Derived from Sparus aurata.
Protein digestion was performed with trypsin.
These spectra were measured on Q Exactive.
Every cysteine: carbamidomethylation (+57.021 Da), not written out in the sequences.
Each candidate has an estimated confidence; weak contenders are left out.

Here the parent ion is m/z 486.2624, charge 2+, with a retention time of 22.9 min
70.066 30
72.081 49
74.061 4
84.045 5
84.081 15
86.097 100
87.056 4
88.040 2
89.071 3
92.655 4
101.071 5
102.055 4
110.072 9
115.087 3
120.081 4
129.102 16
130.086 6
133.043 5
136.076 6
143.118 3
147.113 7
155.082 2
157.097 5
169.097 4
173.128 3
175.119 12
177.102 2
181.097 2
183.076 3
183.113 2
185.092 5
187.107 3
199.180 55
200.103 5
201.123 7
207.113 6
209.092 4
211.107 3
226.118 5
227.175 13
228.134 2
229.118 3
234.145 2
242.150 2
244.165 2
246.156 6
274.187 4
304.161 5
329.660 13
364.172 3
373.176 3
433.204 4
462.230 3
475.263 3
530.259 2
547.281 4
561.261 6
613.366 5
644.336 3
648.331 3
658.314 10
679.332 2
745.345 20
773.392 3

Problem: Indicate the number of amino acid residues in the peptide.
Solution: Peptide length = 8 residues.

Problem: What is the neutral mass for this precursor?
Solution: In daltons, 970.510, from (m/z − 1.00728) × 2.

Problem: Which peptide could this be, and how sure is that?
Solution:
1) LISPQEER (prob. 99%)

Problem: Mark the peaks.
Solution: 175.12 -> y1+; 304.16 -> y2+; 433.20 -> y3+; 561.26 -> y4+; 658.31 -> y5+; 329.66 -> y5++; 745.35 -> y6+; 373.18 -> y6++; 227.18 -> b2+; 364.17 -> y6-H2O++; 199.18 -> a2+; 157.10 -> int(SP-CO); 173.13 -> int(IS-CO); 183.11 -> int(IS-H2O); 185.09 -> int(SP); 201.12 -> int(IS); 226.12 -> int(PQ); 70.07 -> imm. P; 84.05 -> imm. E-H2O; 86.10 -> imm. L/I; 101.07 -> imm. Q; 102.06 -> imm. E

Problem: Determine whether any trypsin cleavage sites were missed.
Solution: No missed sites.

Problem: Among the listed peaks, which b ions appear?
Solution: b2.

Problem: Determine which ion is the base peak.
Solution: The annotation at m/z 86.097 is imm. L/I, which stands for the immonium ion of leucine or isoleucine.